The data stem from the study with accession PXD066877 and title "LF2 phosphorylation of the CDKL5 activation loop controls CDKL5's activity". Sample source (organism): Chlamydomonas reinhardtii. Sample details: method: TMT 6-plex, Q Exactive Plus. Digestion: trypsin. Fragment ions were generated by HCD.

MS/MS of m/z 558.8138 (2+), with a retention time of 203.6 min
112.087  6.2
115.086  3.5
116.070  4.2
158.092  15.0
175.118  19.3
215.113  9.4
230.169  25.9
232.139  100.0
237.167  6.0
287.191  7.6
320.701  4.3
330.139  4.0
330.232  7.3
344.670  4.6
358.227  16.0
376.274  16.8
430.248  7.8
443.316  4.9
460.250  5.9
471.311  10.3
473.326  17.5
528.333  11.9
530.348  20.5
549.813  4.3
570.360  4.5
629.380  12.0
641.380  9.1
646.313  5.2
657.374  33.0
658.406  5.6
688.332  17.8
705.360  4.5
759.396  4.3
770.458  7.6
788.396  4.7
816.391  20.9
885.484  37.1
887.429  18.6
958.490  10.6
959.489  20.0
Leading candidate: [TMT6plex]-GALGELDGR
P(correct): 99%
Also possible: n/a
Elemental formula: C44[13C]4H82N13[15N]O16; Precursor error: -0.7 ppm; Explained intensity: 62%; Bonds covered: 8 of 8; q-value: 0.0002; Measured neutral mass: 1115.613 Da
Fragment assignments:
| m/z | ion |
|---|---|
| 112.09 | imm. R-NH3 |
| 158.09 | y1-NH3 |
| 175.12 | y1 |
| 215.11 | y2-NH3 |
| 230.17 | whole tag |
| 232.14 | y2 |
| 287.19 | b1 |
| 330.14 | y3-NH3 |
| 330.23 | a2 |
| 358.23 | b2 |
| 443.32 | a3 |
| 460.25 | y4 |
| 471.31 | b3 |
| 528.33 | b4 |
| 629.38 | a5 |
| 646.31 | y6 |
| 657.37 | b5 |
| 759.40 | y7 |
| 770.46 | b6 |
| 885.48 | b7 |